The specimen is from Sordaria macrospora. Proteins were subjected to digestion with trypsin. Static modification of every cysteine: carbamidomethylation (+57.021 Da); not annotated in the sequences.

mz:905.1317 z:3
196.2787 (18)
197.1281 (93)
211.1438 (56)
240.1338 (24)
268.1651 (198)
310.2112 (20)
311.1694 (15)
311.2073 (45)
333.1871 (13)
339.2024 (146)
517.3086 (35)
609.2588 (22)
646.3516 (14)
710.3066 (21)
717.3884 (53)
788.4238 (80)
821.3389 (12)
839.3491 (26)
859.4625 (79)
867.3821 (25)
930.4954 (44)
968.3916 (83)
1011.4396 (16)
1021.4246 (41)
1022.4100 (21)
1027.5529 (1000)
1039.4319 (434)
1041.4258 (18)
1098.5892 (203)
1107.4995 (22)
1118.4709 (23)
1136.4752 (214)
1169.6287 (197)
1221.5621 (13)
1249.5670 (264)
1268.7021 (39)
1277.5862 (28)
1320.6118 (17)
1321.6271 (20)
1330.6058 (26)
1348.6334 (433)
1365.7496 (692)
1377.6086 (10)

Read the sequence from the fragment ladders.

For precursor m/z 905.1317 and charge 3+: neutral mass 2712.373 Da.

y ladder, read from the C-terminal end, beginning with water plus a proton (19.018):
y ion 333.1871: +314.1693 = a gap that may be K + W (this step gives no order)
y ion 517.3086: +184.1215 = a gap that may be A + L/I (this step gives no order)
y ion 646.3516: +129.0430 = E
y ion 717.3884: +71.0368 = A
y ion 788.4238: +71.0354 = A
y ion 859.4625: +71.0387 = A
y ion 930.4954: +71.0329 = A
y ion 1027.5529: +97.0575 = P
y ion 1098.5892: +71.0363 = A
y ion 1169.6287: +71.0395 = A
y ion 1268.7021: +99.0734 = V
y ion 1365.7496: +97.0475 = P
Remaining mass between the last y ion and MH+: 1347.63 = a gap that this step does not resolve

b series, N-terminal residue first, counted from a proton (1.007):
b ion 609.2588: +608.2515 = a gap that this step does not resolve
b ion 710.3066: +101.0478 = T
b ion 839.3491: +129.0425 = E
b ion 968.3916: +129.0425 = E
b ion 1039.4319: +71.0403 = A
b ion 1136.4752: +97.0433 = P
b ion 1249.5670: +113.0918 = L/I
b ion 1348.6334: +99.0664 = V

Reading, N- to C-terminus: <608.2515>TEEAPLVPVAAPAAAAE<184.1215><314.1693> (unresolved stretches are given as masses). L = Leu or Ile.

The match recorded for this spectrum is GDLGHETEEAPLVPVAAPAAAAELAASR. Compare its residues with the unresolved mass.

Gap 608.2515 -> GDLGHE (608.255)
Gap 184.1215 -> LA (184.121)
Gap 314.1693 -> ASR (314.170)
Peptide mass: 2712.372 Da (calculated).

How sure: almost certain, 99%
Peak annotations: internal VP (197.1281) | internal PL (211.1438) | internal AAP (240.1338) | internal PVA (268.1651) | internal PLV (310.2112) | internal AAPA (311.1694) | y3 (333.1871) | internal PVAA (339.2024) | y5 (517.3086) | b6 (609.2588) | y6 (646.3516) | b7 (710.3066) | y7 (717.3884) | y8 (788.4238) | b8-H2O (821.3389) | b8 (839.3491) | y9 (859.4625) | y10 (930.4954) | b9 (968.3916) | a10 (1011.4396) | b10-H2O (1021.4246) | y11 (1027.5529) | b10 (1039.4319) | y12 (1098.5892) | b11-H2O (1118.4709) | b11 (1136.4752) | y13 (1169.6287) | b12 (1249.5670) | y14 (1268.7021) | b13 (1348.6334) | y15 (1365.7496)